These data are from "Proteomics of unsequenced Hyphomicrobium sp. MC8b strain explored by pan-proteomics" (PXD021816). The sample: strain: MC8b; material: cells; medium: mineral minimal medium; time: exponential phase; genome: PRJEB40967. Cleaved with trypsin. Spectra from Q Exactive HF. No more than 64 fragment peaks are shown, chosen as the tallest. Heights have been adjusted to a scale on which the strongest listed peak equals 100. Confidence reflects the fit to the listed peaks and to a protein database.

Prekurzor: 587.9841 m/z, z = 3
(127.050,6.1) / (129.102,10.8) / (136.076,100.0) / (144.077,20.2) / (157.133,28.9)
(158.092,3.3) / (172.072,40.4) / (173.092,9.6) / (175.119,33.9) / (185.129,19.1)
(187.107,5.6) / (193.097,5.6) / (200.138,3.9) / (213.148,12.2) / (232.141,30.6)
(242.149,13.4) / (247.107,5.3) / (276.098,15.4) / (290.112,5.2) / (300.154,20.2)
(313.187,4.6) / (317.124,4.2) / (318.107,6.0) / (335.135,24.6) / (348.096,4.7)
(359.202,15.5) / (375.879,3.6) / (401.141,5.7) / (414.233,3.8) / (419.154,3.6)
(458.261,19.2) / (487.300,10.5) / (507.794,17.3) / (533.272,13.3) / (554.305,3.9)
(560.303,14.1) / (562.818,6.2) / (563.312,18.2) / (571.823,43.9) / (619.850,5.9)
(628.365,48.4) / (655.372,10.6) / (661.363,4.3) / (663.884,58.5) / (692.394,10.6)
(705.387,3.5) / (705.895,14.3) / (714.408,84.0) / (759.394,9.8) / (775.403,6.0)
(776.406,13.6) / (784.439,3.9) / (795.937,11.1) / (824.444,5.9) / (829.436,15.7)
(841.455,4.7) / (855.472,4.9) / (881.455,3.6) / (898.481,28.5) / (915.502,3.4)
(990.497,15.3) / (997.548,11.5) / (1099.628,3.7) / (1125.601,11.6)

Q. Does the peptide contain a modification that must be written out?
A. No, none to report.

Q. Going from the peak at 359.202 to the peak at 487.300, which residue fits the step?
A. With a residue mass of 128.095, lysine (K) matches the gap of 128.098.

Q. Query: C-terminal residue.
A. Arginine (R).

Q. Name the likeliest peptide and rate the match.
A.
* NGYTAIQVGGGTRKPSR (confidence 0.99)

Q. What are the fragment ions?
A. 175.119 (y1), 359.202 (y3), 487.300 (y4), 458.261 (y9++), 507.794 (y10++), 571.823 (y11++), 628.365 (y12++), 663.884 (y13++), 714.408 (y14++), 795.937 (y15++), 824.444 (y16++), 172.072 (b2), 335.135 (b3), 158.092 (y1-NH3), 784.439 (y7-NH3), 898.481 (y9-NH3), 997.548 (y10-NH3), 562.818 (y11-H2O++), 563.312 (y11-NH3++), 619.850 (y12-NH3++), 655.372 (y13-NH3++), 705.895 (y14-NH3++), 317.124 (b3-H2O), 318.107 (b3-NH3), 419.154 (b4-NH3), 144.077 (a2), 157.133 (internal-AI-CO), 173.092 (internal-TA), 185.129 (internal-AI), 242.149 (internal-IQ), 313.187 (internal-AIQ), 414.233 (internal-TAIQ), 136.076 (Imm-Y)